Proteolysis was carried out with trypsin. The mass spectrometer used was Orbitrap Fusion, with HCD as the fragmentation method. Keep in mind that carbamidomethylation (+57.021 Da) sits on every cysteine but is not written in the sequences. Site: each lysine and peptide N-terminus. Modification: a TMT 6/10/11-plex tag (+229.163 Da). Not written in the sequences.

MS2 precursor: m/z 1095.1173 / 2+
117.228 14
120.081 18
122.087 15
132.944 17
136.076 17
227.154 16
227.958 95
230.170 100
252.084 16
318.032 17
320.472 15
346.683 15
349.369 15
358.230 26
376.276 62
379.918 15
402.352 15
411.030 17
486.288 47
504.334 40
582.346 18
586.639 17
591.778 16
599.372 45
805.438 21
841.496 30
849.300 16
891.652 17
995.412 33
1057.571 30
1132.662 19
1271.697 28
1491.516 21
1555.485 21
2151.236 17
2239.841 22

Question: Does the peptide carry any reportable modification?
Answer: No, none to report.

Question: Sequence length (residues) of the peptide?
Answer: 14 amino acid residues.

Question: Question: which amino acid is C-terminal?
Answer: K, that is, lysine.

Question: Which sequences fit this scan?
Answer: QQILESEITIWDQK (prob. 99%)

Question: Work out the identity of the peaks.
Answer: cleaved tag (230.170), y_1 (376.276), b_2 (486.288), b_3 (599.372), y_2 (504.334), b_7 (1057.571), b_5 (841.496), b_9 (1271.697), b_1 (358.230), y_4 (805.438), y_7 (1132.662), b_3-NH3 (582.346)

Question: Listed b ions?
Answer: b1, b2, b3, b5, b7 and b9.

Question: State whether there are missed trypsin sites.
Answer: The peptide contains none.